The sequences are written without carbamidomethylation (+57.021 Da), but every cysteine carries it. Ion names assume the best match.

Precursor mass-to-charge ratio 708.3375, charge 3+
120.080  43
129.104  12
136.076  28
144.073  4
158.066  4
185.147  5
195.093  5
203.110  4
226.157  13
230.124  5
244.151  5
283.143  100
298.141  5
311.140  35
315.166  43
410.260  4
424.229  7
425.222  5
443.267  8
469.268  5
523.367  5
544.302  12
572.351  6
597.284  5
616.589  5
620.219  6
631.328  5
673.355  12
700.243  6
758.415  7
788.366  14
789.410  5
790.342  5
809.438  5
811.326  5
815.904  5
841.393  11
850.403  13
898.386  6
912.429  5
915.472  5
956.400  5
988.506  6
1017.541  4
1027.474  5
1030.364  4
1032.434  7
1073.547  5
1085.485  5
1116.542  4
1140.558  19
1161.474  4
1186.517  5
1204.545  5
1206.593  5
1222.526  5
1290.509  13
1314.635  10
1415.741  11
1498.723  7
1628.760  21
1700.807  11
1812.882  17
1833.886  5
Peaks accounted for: 315.166 is y3 +PQA | 443.267 is y4 +K | 544.302 is y5 +T | 673.355 is y6 +E | 788.366 is y7 +D | 1032.434 is y9 +DE | 1161.474 is y10 +E | 1290.509 is y11 +E | 1628.760 is y14 +PKI | 850.403 is y15^2 +A | 1812.882 is y16 +L | 311.140 is b2 +FY | 424.229 is b3 +L | 1206.593 is b10 | 298.141 is y3-NH3 | 841.393 is y15-H2O^2 | 1073.547 is b9-H2O | 283.143 is a2 | 120.080 is imm(F) | 136.076 is imm(Y)
Candidate peptides:
1. FYLAPKIEEDEDETKPQA (confidence 90%)
Monoisotopic mass: 2122.0106 Da
Mass error: -9.4 ppm
Intensity explained: 60%
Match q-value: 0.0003
Precursor neutral mass: 2121.991 Da
Order not shown by the fragments: F1-Y2, P5-I7, P16-A18

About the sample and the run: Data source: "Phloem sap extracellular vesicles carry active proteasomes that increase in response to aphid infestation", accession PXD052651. Species: Cucumis melo var. momordica. Phloem sap EVs purified, processed by automated SP3 on carboxylate magnetic beads, trypsin digested; nanoLC C18 60 min gradient on TripleTOF 6600plus, data-dependent acquisition. Recorded for this sample: material: phloem sap extracellular vesicles. Peptides were produced with trypsin as the protease. Spectrometer: TripleTOF 5600.